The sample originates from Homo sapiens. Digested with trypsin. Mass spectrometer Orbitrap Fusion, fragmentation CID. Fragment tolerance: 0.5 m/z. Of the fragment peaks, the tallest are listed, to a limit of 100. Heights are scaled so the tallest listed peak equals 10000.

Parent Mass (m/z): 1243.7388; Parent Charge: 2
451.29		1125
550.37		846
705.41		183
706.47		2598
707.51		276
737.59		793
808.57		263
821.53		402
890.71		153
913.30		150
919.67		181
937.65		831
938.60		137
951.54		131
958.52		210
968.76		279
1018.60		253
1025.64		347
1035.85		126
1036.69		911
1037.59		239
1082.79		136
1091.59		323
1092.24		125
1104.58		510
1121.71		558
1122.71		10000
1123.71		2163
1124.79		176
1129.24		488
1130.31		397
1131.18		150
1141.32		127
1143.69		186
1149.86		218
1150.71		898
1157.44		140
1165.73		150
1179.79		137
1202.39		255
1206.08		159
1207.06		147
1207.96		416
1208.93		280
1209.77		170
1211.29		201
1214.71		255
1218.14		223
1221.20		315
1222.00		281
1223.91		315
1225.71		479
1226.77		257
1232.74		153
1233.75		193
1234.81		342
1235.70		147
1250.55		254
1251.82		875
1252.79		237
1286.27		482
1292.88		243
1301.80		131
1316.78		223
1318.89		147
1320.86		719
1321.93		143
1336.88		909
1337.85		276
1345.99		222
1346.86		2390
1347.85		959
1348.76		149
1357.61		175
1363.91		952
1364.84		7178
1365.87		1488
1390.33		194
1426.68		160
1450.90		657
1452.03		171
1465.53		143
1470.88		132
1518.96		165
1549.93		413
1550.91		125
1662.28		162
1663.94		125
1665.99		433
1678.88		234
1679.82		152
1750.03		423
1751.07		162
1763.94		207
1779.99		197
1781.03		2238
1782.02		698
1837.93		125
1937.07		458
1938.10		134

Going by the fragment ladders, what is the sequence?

The neutral mass is 2485.463 Da for the 2+ precursor at m/z 1243.7388.

y series, read from the C-terminus, beginning at water plus a proton (19.018):
y1 451.29: +432.27 = K(+304.21)
y2 550.37: +99.08 = V
y ion 706.47: +156.10 = perhaps R, or G + V (order unknown)
y ion 821.53: +115.06 = D
y ion 1025.64: +204.11 = perhaps F + G, or G + M(+15.99) (order unknown)
y ion 1122.71: +97.07 = P
y ion 1336.88: +214.17 = perhaps D + V, or L/I + T (order unknown)
y ion 1450.90: +114.02 = N
y ion 1549.93: +99.03 = V
y ion 1678.88: +128.95 = E
y ion 1750.03: +71.15 = A
What is left from the last y ion to MH+: 736.44 = K(+304.21) with the terminal +304.21

b ladder from the N-terminus, baseline proton = 1.007:
b1 737.59: +736.58 = K(+304.21) with the terminal +304.21
b2 808.57: +70.98 = A
b3 937.65: +129.08 = E
b4 1036.69: +99.04 = V
b5 1150.71: +114.02 = N
b6 1251.82: +101.11 = T
b7 1364.84: +113.02 = L/I
b9 1518.96: +154.12 = perhaps G + P (order unknown)
b10 1665.99: +147.03 = F
b11 1781.03: +115.04 = D
b ion 1937.07: +156.04 = perhaps R, or G + V (order unknown)
Delta (MH+ - H2O - last b): 531.39 = perhaps K(+304.21) + V (order unknown)

Given the precursor mass, the b ion at 1518.96 and the y ion at 1025.64 break bonds that are 57.12 apart: G

The steps fix (tmtpro)-K(tmtpro)AEVNTLPGFD<156.04>VK(tmtpro), where a mass stands for residues that they leave open. Each L may be isoleucine.

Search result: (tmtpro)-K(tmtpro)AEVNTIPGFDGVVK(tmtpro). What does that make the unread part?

GV accounts for the 156.04 gap (calc. 156.090).
Calculated mass 2485.473 Da; observed 2485.463 Da.

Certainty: 0.99
Interpreted peaks: 1122.71 y8 | 1364.84 b7 | 706.47 y4 | 1346.86 b7-H2O | 1781.03 b11 | 1123.71 y8 M+1 | 1365.87 b7 M+1 | 451.29 y1 | 1036.69 b4 | 1336.88 y10 | 1150.71 b5 | 1251.82 b6 | 550.37 y2 | 937.65 b3 | 737.59 b1 | 1782.02 b11 M+1 | 1450.90 y11 | 1104.58 y8-H2O | 1937.07 b13 | 1665.99 b10 | 1750.03 y14 | 1549.93 y12 | 821.53 y5 | 1025.64 y7 | 1223.91 a6 | 707.51 y4 M+1 | 1337.85 y10 M+1 | 808.57 b2 | 1037.59 b4 M+1 | 1252.79 b6 M+1 | 1678.88 y13 | 1763.94 b11-NH3 | 1452.03 y11 M+1 | 1518.96 b9 | 1751.07 y14 M+1 | 1679.82 y13 M+1 | 938.60 b3 M+1 | 1938.10 b13 M+1 | 1550.91 y12 M+1